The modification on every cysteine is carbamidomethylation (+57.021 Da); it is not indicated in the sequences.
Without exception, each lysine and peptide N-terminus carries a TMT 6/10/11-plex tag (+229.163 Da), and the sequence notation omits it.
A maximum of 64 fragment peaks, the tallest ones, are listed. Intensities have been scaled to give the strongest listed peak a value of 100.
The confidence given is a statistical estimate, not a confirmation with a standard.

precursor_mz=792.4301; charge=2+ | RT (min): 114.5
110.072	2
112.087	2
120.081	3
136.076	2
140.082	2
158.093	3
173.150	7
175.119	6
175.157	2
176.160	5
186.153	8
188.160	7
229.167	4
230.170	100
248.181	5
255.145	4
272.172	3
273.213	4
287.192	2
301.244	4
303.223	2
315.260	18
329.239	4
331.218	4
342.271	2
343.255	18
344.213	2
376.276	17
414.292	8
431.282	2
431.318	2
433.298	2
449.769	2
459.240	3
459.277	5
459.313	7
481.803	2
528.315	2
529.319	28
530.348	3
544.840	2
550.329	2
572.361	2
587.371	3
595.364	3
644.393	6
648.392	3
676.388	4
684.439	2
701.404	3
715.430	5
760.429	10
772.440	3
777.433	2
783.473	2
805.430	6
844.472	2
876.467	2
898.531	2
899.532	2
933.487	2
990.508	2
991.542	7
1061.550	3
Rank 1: IADFEAGGAM(+15.99)K (high, 99%)
Theoretical neutral mass: 1582.8431 Da; Share of listed intensity explained: 67%; Bond coverage: 10 of 10; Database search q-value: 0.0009
Interpreted peaks:
| m/z | ion |
|---|---|
| 120.081 | immonium F |
| 230.170 | intact tag |
| 315.260 | a1 |
| 343.255 | b1 |
| 376.276 | y1 |
| 414.292 | b2 |
| 459.313 | y2-CH4SO |
| 529.319 | b3 |
| 530.348 | y3-CH4SO |
| 587.371 | y4-CH4SO |
| 644.393 | y5-CH4SO |
| 648.392 | a4 |
| 676.388 | b4 |
| 715.430 | y6-CH4SO |
| 760.429 | precursor-CH4SO^2 |
| 777.433 | a5 |
| 805.430 | b5 |
| 844.472 | y7-CH4SO |
| 876.467 | b6 |
| 933.487 | b7 |
| 990.508 | b8 |
| 991.542 | y8-CH4SO |
| 1061.550 | b9 |

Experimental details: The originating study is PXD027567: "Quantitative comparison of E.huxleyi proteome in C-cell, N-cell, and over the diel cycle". Biological source: Emiliania huxleyi. The protein sample was treated with trypsin for digestion. Acquisition: HCD on Q Exactive HF.